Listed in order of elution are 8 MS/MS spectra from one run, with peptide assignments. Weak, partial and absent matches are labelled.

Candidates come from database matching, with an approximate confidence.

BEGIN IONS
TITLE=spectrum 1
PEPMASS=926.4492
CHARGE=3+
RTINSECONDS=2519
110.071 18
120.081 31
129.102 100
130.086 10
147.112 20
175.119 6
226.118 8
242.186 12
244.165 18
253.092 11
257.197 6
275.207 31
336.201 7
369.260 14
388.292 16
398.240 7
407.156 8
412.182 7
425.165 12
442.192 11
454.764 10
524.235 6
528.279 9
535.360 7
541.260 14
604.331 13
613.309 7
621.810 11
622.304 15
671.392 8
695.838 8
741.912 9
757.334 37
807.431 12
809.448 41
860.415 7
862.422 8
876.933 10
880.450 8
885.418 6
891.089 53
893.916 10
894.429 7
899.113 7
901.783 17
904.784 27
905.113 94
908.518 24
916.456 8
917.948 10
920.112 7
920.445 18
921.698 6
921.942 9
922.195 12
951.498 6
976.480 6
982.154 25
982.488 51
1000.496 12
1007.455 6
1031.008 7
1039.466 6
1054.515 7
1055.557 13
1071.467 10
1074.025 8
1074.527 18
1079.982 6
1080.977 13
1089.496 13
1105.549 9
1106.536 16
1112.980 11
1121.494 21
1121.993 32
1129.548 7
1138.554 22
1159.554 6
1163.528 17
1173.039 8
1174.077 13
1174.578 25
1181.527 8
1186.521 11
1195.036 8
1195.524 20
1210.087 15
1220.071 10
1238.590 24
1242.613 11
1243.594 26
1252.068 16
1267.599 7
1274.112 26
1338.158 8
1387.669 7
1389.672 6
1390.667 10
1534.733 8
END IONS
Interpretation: LVRPEVDVM(+15.99)C(+57.02)TAFHDN(-17.03)EETFLKK
Certainty: 0.70
Runners-up: none found
Observed mass: 2776.326 Da
Ion assignments:
* 110.071 = immonium H
* 120.081 = immonium F
* 129.102 = y1-H2O
* 130.086 = y1-NH3
* 147.112 = y1
* 257.197 = y2-H2O
* 275.207 = y2
* 369.260 = b3
* 388.292 = y3
* 454.764 = b8²⁺
* 528.279 = b9²⁺
* 535.360 = y4
* 622.304 = y10²⁺
* 695.838 = y11²⁺
* 809.448 = b7
* 893.916 = b15²⁺
* 905.113 = precursor-CH4SO³⁺
* 908.518 = b8
* 920.445 = precursor-H2O³⁺
* 1055.557 = b9
* 1071.467 = b18²⁺
* 1106.536 = y9
* 1112.980 = b19-H2O²⁺
* 1121.993 = b19²⁺
* 1186.521 = b20-H2O²⁺
* 1195.524 = b20²⁺
* 1243.594 = y10
* 1252.068 = b21²⁺
* 1387.669 = b12
* 1390.667 = y11
* 1534.733 = b13

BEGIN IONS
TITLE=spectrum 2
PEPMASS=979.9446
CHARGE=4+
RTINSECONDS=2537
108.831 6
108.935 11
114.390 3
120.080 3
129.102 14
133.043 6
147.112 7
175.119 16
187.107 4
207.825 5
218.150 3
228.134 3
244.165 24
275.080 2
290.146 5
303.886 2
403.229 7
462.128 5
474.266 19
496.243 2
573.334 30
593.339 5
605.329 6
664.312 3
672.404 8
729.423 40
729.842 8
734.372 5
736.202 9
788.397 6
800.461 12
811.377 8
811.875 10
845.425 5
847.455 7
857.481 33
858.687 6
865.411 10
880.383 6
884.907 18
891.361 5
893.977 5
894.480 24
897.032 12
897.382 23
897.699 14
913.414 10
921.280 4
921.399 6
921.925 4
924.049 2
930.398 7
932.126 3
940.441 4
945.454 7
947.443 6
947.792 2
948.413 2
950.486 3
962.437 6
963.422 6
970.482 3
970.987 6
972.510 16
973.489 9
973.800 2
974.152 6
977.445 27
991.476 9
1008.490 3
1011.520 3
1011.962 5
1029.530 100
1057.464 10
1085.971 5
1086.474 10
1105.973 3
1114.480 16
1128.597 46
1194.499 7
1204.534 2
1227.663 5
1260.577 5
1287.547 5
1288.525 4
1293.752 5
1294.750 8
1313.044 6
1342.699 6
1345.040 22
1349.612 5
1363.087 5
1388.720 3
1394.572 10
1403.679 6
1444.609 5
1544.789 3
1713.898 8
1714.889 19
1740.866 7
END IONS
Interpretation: KLVHDM(+15.99)NHPPSGEYFGQC(+57.02)GGC(+57.02)GEDVVGDGAGVVALDR with an M+1 precursor
Certainty: 0.95
Runners-up: none found
Modified residues: oxidation on M6, carbamidomethylation on C18 and carbamidomethylation on C21
Theoretical neutral mass: 3914.7411 Da
Observed mass: 3915.749 Da (M+1 peak)
Ion assignments:
* 120.080 = immonium F
* 133.043 = immonium C(cam)
* 175.119 = y1
* 228.134 = int AGV
* 275.080 = int C(+57.02)GG
* 290.146 = y2
* 403.229 = y3
* 462.128 = int C(+57.02)GED
* 474.266 = y4
* 496.243 = b8²⁺
* 573.334 = y5
* 593.339 = b5
* 605.329 = y13-H2O²⁺
* 672.404 = y6
* 729.423 = y7
* 729.842 = b13²⁺
* 800.461 = y8
* 811.377 = b14²⁺
* 811.875 = b14²⁺ isotope
* 857.481 = y9
* 858.687 = b23³⁺
* 884.907 = b15²⁺
* 897.032 = b24³⁺
* 913.414 = b16²⁺
* 972.510 = y10
* 977.445 = b17²⁺
* 991.476 = b8
* 1011.520 = y11-H2O
* 1029.530 = y11
* 1057.464 = b18²⁺
* 1085.971 = b19²⁺
* 1086.474 = b19²⁺ isotope
* 1105.973 = b20-NH3²⁺
* 1114.480 = b20²⁺
* 1128.597 = y12
* 1194.499 = b21²⁺
* 1227.663 = y13
* 1342.699 = y14
* 1345.040 = b24²⁺
* 1394.572 = b25²⁺

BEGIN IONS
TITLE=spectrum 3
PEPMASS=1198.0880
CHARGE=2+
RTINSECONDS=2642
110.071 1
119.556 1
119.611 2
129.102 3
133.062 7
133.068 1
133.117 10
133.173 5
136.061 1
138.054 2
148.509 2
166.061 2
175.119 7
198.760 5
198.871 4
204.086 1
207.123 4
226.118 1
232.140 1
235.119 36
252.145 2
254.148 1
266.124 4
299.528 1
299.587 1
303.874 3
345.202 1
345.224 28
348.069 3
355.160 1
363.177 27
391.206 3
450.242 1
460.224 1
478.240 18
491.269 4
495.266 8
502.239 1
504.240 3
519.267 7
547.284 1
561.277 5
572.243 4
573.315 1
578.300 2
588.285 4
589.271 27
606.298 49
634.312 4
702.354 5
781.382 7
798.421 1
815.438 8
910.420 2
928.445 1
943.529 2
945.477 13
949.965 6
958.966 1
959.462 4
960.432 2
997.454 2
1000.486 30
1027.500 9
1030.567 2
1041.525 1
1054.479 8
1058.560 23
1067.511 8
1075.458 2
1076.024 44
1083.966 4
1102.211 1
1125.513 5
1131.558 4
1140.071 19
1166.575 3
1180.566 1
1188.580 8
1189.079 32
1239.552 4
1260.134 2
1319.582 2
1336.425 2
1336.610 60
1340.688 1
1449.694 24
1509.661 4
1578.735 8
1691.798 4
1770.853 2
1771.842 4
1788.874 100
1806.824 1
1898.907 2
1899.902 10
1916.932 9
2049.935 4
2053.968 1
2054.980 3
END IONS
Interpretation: DKPHQPLELPNAGSEFSSDLGR with an M+1 precursor
Certainty: 0.99
Runners-up: none found
Modified residues: none
Theoretical neutral mass: 2393.1612 Da
Observed mass: 2394.161 Da (M+1 peak)
Ion assignments:
* 110.071 = immonium H
* 175.119 = y1
* 207.123 = int PH-CO
* 226.118 = b2-H2O
* 232.140 = y2
* 235.119 = int PH
* 266.124 = int HQ
* 345.224 = y3
* 363.177 = int PHQ
* 450.242 = a4
* 460.224 = b4-H2O
* 478.240 = b4
* 491.269 = int KPHQ
* 547.284 = y5
* 573.315 = int PHQPL
* 578.300 = a5
* 588.285 = b5-H2O
* 589.271 = b5-NH3
* 606.298 = b5
* 634.312 = y6
* 702.354 = int PHQPLE
* 781.382 = y7
* 798.421 = b7-H2O
* 910.420 = y8
* 928.445 = b8-NH3
* 945.477 = b8
* 949.965 = y18-H2O²⁺
* 958.966 = y18²⁺
* 959.462 = y18²⁺ isotope
* 997.454 = y9
* 1027.500 = y19²⁺
* 1030.567 = a9
* 1041.525 = b9-NH3
* 1054.479 = y10
* 1058.560 = b9
* 1067.511 = y20-NH3²⁺
* 1076.024 = y20²⁺
* 1125.513 = y11
* 1131.558 = y21-NH3²⁺
* 1140.071 = y21²⁺
* 1188.580 = precursor-H2O²⁺
* 1189.079 = precursor-NH3²⁺
* 1239.552 = y12
* 1319.582 = y13-NH3
* 1336.610 = y13
* 1340.688 = b12
* 1449.694 = y14
* 1578.735 = y15
* 1770.853 = y17-H2O
* 1771.842 = y17-NH3
* 1788.874 = y17
* 1898.907 = y18-H2O
* 1899.902 = y18-NH3
* 1916.932 = y18
* 2049.935 = b19

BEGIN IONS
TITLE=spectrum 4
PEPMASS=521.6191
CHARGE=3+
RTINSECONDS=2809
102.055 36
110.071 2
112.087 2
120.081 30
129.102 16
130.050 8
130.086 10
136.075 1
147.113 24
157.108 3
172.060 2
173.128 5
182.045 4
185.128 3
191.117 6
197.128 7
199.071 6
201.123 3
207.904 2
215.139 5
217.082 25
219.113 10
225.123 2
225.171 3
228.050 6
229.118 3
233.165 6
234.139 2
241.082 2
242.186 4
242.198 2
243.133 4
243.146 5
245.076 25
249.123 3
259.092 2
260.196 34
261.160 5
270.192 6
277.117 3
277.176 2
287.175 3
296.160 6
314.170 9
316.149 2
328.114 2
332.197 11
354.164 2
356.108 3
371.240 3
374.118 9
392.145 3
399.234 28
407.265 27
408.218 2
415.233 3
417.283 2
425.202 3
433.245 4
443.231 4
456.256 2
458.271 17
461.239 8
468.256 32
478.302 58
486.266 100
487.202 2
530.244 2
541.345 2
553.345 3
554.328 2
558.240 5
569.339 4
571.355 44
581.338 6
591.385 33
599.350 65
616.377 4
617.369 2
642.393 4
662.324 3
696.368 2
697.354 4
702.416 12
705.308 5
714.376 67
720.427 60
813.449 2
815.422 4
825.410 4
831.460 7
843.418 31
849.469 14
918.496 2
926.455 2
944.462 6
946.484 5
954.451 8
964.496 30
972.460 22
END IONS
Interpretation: RIESLN(+0.98)EEIAFLK
Certainty: 0.99
Runners-up: none found
Modified residues: deamidation on N6
Theoretical neutral mass: 1561.8352 Da
Observed mass: 1561.835 Da
Ion assignments:
* 102.055 = immonium E
* 112.087 = immonium R-NH3
* 120.081 = immonium F
* 129.102 = y1-H2O
* 130.086 = y1-NH3
* 147.113 = y1
* 173.128 = int SL-CO
* 185.128 = int IA
* 191.117 = b3-H2O²⁺
* 199.071 = int ES-H2O
* 201.123 = int SL
* 215.139 = int IE-CO
* 217.082 = int ES
* 219.113 = int AF
* 225.123 = int IE-H2O
* 229.118 = int LN(+0.98)
* 233.165 = int FL-CO
* 241.082 = int EE-H2O
* 242.186 = y2-H2O
* 242.198 = a2
* 243.133 = int IE
* 245.076 = int N(+0.98)E
* 259.092 = int EE
* 260.196 = y2
* 261.160 = int FL
* 270.192 = b2
* 296.160 = int EIA-H2O
* 314.170 = int EIA
* 316.149 = int SLN(+0.98)
* 332.197 = int IAF
* 356.108 = int N(+0.98)EE-H2O
* 371.240 = a3
* 374.118 = int N(+0.98)EE
* 399.234 = b3
* 407.265 = y3
* 458.271 = a4
* 461.239 = int EIAF
* 468.256 = b4-H2O
* 478.302 = y4
* 486.266 = b4
* 487.202 = int LN(+0.98)EE
* 571.355 = a5
* 581.338 = b5-H2O
* 591.385 = y5
* 599.350 = b5
* 696.368 = b6-H2O
* 697.354 = b6-NH3
* 702.416 = y6-H2O
* 714.376 = b6
* 720.427 = y6
* 815.422 = a7
* 825.410 = b7-H2O
* 831.460 = y7-H2O
* 843.418 = b7
* 849.469 = y7
* 944.462 = a8
* 946.484 = y8-H2O
* 954.451 = b8-H2O
* 964.496 = y8
* 972.460 = b8

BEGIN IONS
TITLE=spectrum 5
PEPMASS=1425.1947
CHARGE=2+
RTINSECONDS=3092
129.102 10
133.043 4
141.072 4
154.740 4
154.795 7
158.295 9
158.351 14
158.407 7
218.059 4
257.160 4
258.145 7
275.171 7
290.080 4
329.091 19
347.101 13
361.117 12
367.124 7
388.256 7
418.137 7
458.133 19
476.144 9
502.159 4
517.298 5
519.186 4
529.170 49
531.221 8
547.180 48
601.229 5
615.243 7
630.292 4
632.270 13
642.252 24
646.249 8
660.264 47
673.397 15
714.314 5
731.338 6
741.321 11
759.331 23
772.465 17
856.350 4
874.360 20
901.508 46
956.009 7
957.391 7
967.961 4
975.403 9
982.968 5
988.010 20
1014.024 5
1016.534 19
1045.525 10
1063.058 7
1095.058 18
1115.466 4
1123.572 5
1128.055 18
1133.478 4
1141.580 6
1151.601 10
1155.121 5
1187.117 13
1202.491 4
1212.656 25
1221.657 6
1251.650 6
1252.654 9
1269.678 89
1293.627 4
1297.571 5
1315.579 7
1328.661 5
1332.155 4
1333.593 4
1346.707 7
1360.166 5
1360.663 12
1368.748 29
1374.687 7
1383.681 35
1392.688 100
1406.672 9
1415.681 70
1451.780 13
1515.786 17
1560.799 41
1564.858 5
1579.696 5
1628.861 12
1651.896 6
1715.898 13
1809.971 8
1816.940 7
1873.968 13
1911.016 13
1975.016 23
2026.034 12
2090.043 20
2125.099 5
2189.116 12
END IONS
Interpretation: EGC(+57.02)EAIVDTGTSLM(+15.99)VGPVDEVRELQK with an M+1 precursor
Certainty: 0.99
Runners-up: none found
Modified residues: carbamidomethylation on C3 and oxidation on M14
Theoretical neutral mass: 2847.3630 Da
Observed mass: 2848.375 Da (M+1 peak)
Ion assignments:
* 129.102 = y1-H2O
* 133.043 = immonium C(cam)
* 218.059 = int GC(+57.02)
* 257.160 = y2-H2O
* 258.145 = y2-NH3
* 275.171 = y2
* 290.080 = int C(+57.02)E
* 329.091 = b3-H2O
* 347.101 = b3
* 361.117 = int C(+57.02)EA
* 388.256 = y3
* 418.137 = int GC(+57.02)EA
* 458.133 = b4-H2O
* 476.144 = b4
* 517.298 = y4
* 519.186 = a5
* 529.170 = b5-H2O
* 547.180 = b5
* 632.270 = a6
* 642.252 = b6-H2O
* 660.264 = b6
* 673.397 = y5
* 731.338 = a7
* 741.321 = b7-H2O
* 759.331 = b7
* 772.465 = y6
* 856.350 = b8-H2O
* 874.360 = b8
* 901.508 = y7
* 956.009 = y18-CH4SO²⁺
* 957.391 = b9-H2O
* 975.403 = b9
* 988.010 = y18²⁺
* 1016.534 = y8
* 1045.525 = y19²⁺
* 1063.058 = y20-CH4SO²⁺
* 1095.058 = y20²⁺
* 1115.466 = b11-H2O
* 1133.478 = b11
* 1151.601 = y21²⁺
* 1155.121 = y22-CH4SO²⁺
* 1187.117 = y22²⁺
* 1202.491 = b12-H2O
* 1212.656 = y10
* 1251.650 = y23²⁺
* 1252.654 = y11-NH3
* 1269.678 = y11
* 1315.579 = b13-H2O
* 1333.593 = b13
* 1360.166 = y25²⁺
* 1360.663 = y25²⁺ isotope
* 1368.748 = y12
* 1392.688 = precursor-CH4SO²⁺
* 1415.681 = precursor-H2O²⁺
* 1451.780 = y13-CH4SO
* 1515.786 = y13
* 1564.858 = y14-CH4SO
* 1579.696 = b15
* 1628.861 = y14
* 1651.896 = y15-CH4SO
* 1715.898 = y15
* 1809.971 = y17-CH4SO
* 1816.940 = y16
* 1873.968 = y17
* 1911.016 = y18-CH4SO
* 1975.016 = y18
* 2026.034 = y19-CH4SO
* 2090.043 = y19
* 2125.099 = y20-CH4SO
* 2189.116 = y20

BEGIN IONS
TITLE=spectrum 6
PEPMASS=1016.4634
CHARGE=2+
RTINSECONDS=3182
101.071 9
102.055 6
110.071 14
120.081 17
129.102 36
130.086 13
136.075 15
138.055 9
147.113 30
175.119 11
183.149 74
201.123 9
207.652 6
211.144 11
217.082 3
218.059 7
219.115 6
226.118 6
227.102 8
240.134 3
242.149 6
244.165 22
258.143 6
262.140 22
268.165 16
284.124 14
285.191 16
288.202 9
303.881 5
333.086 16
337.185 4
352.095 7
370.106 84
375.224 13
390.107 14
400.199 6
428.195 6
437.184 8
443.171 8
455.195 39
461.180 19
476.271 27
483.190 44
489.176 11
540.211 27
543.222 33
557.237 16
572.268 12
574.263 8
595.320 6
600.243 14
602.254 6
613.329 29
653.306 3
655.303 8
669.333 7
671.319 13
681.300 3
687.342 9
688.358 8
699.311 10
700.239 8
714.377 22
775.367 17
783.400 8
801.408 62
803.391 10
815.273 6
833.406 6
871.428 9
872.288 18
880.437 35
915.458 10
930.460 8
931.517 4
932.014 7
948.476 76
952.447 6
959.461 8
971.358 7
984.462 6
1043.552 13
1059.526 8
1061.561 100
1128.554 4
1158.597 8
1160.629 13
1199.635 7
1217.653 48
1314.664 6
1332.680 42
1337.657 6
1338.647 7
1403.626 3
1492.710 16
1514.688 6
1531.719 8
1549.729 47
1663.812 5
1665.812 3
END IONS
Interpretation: C(+39.99)EPIGC(+57.02)DGVLFSTHTLDK
Certainty: 0.75
Runners-up: none found
Observed mass: 2030.912 Da
Ion assignments:
* 102.055 = immonium E
* 110.071 = immonium H
* 120.081 = immonium F
* 129.102 = y1-H2O
* 130.086 = y1-NH3
* 147.113 = y1
* 183.149 = int PI-CO
* 211.144 = int PI
* 218.059 = int GC(+57.02)
* 227.102 = int EP
* 262.140 = y2
* 268.165 = int PIG
* 333.086 = int GC(+57.02)D
* 352.095 = b3-H2O
* 370.106 = b3
* 375.224 = y3
* 390.107 = int GC(+57.02)DG
* 428.195 = int PIGC(+57.02)
* 455.195 = a4
* 476.271 = y4
* 483.190 = b4
* 540.211 = b5
* 543.222 = int PIGC(+57.02)D
* 595.320 = y5-H2O
* 600.243 = int PIGC(+57.02)DG
* 613.329 = y5
* 700.239 = b6
* 714.377 = y6
* 775.367 = y14²⁺
* 783.400 = y7-H2O
* 801.408 = y7
* 815.273 = b7
* 871.428 = y16-H2O²⁺
* 872.288 = b8
* 880.437 = y16²⁺
* 930.460 = y8-H2O
* 948.476 = y8
* 971.358 = b9
* 1043.552 = y9-H2O
* 1061.561 = y9
* 1160.629 = y10
* 1199.635 = y11-H2O
* 1217.653 = y11
* 1314.664 = y12-H2O
* 1332.680 = y12
* 1492.710 = y13
* 1531.719 = y14-H2O
* 1549.729 = y14

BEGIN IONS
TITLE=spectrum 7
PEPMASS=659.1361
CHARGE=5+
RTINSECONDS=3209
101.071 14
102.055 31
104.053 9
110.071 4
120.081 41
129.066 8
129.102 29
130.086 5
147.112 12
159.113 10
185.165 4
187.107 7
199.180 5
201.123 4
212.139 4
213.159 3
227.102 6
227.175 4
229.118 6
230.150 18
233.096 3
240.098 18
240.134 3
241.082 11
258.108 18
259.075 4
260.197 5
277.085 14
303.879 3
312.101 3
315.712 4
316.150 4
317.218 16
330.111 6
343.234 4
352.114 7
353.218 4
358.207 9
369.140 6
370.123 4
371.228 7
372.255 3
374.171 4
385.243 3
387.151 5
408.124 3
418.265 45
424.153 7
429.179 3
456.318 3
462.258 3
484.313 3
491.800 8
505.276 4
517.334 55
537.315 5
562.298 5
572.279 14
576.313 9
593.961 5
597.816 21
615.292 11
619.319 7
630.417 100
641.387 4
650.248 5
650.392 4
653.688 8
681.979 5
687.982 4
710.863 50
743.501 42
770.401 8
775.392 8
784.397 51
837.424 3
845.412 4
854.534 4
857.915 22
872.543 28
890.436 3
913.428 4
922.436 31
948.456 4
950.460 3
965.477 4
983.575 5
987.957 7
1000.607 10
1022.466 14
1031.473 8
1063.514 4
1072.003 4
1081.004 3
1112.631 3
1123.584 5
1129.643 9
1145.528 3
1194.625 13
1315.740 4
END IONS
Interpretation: TKQFAPIHAEAPEFM(+15.99)EMSVEQEILVTGIK with an M+2 precursor
Certainty: 0.99
Runners-up: none found
Modified residues: oxidation on M15
Theoretical neutral mass: 3288.6410 Da
Observed mass: 3290.644 Da (M+2 peak)
Ion assignments:
* 101.071 = immonium Q
* 102.055 = immonium E
* 104.053 = immonium M
* 110.071 = immonium H
* 120.081 = immonium F
* 129.102 = y1-H2O
* 130.086 = y1-NH3
* 147.112 = y1
* 159.113 = y3²⁺
* 185.165 = int LV-CO
* 187.107 = int SV
* 199.180 = int IL-CO
* 201.123 = y4-NH3²⁺
* 212.139 = b2-H2O
* 213.159 = int LV
* 227.102 = int PE
* 227.175 = int IL
* 229.118 = int VE
* 230.150 = b2
* 240.098 = int EQ-H2O
* 258.108 = int EQ
* 259.075 = int M(+15.99)E-H2O
* 260.197 = y2
* 277.085 = int M(+15.99)E
* 315.712 = y6²⁺
* 316.150 = int SVE
* 317.218 = y3
* 358.207 = b3
* 369.140 = int EQE-H2O
* 371.228 = int LVTG
* 372.255 = y7²⁺
* 374.171 = int PEF
* 387.151 = int EQE
* 408.124 = int M(+15.99)EM
* 418.265 = y4
* 424.153 = int EFM(+15.99)
* 462.258 = b8²⁺
* 491.800 = y9-H2O²⁺
* 505.276 = b4
* 517.334 = y5
* 562.298 = b10²⁺
* 572.279 = b15³⁺
* 576.313 = b5
* 597.816 = b11²⁺
* 615.292 = b16³⁺
* 619.319 = int PIHAEA
* 630.417 = y6
* 650.248 = int PEFM(+15.99)E
* 687.982 = b18³⁺
* 710.863 = b13²⁺
* 743.501 = y7
* 775.392 = b14-H2O²⁺
* 784.397 = b14²⁺
* 854.534 = y8-H2O
* 857.915 = b15²⁺
* 872.543 = y8
* 913.428 = b16-H2O²⁺
* 922.436 = b16²⁺
* 983.575 = y9-NH3
* 987.957 = b17²⁺
* 1000.607 = y9
* 1022.466 = b18-H2O²⁺
* 1031.473 = b18²⁺
* 1072.003 = b19-H2O²⁺
* 1081.004 = b19²⁺
* 1123.584 = b10
* 1129.643 = y10
* 1145.528 = b20²⁺
* 1194.625 = b11
* 1315.740 = y12

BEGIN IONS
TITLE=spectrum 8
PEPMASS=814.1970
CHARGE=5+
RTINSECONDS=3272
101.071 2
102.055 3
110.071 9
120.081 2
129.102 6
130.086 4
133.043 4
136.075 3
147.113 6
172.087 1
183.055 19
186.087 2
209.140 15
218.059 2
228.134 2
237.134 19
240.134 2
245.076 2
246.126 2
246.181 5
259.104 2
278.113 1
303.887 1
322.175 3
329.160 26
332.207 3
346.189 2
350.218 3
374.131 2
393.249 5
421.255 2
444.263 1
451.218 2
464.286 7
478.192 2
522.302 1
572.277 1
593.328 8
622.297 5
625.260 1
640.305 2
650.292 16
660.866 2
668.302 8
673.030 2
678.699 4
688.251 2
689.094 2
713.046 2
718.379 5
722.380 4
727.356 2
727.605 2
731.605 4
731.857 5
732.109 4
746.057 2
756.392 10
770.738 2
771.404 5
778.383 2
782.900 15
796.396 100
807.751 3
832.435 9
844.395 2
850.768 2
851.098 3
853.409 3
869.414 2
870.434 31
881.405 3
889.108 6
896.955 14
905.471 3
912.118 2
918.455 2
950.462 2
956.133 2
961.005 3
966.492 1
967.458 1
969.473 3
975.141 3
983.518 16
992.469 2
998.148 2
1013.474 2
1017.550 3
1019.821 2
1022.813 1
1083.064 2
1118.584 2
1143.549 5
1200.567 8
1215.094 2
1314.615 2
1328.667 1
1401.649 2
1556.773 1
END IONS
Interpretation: HVLATLGERLTEDEVEKLMAGQEDSNGC(+57.02)INYEAFVK with an M+1 precursor
Certainty: 0.98
Runners-up: none found
Modified residues: carbamidomethylation on C28
Theoretical neutral mass: 4064.9459 Da
Observed mass: 4065.949 Da (M+1 peak)
Ion assignments:
* 101.071 = immonium Q
* 102.055 = immonium E
* 110.071 = immonium H
* 120.081 = immonium F
* 129.102 = y1-H2O
* 130.086 = y1-NH3
* 133.043 = immonium C(cam)
* 136.075 = immonium Y
* 147.113 = y1
* 186.087 = int GQ
* 209.140 = a2
* 218.059 = int GC(+57.02)
* 228.134 = int IN
* 237.134 = b2
* 245.076 = int ED
* 246.181 = y2
* 259.104 = int SNG
* 278.113 = int NY
* 332.207 = b3-H2O
* 350.218 = b3
* 374.131 = int DSNG
* 393.249 = y3
* 421.255 = b4
* 444.263 = int KLMA
* 464.286 = y4
* 478.192 = int NYEA
* 522.302 = b5
* 572.277 = y9²⁺
* 593.328 = y5
* 660.866 = b12²⁺
* 678.699 = b18³⁺
* 718.379 = b13²⁺
* 722.380 = b19³⁺
* 746.057 = b20³⁺
* 756.392 = y6
* 782.900 = b14²⁺
* 807.751 = b22³⁺
* 832.435 = b15²⁺
* 850.768 = b23³⁺
* 851.098 = b23³⁺ isotope
* 853.409 = y7-NH3
* 870.434 = y7
* 889.108 = b24³⁺
* 896.955 = b16²⁺
* 956.133 = b26³⁺
* 961.005 = b17²⁺
* 966.492 = y8-NH3
* 975.141 = b27³⁺
* 983.518 = y8
* 1017.550 = b18²⁺
* 1083.064 = b19²⁺
* 1118.584 = b20²⁺
* 1143.549 = y9
* 1200.567 = y10
* 1314.615 = y11
* 1401.649 = y12

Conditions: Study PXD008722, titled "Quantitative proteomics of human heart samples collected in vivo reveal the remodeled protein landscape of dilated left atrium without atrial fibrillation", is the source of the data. The material is from Homo sapiens. Tissue homogenized, TCA precipitated, reduced/alkylated, Lys-C/trypsin in-solution digest, C18 SepPak desalting, high-pH reversed-phase prefractionation into 12 fractions; nano-LC C18 1 h gradient, Q Exactive HF, positive ESI, data-dependent Top12 HCD. Recorded for this sample: material: right atrium biopsy; clinical group: mitral valve regurgitation; fraction: 9. Digest: trypsin. Fragmented using HCD.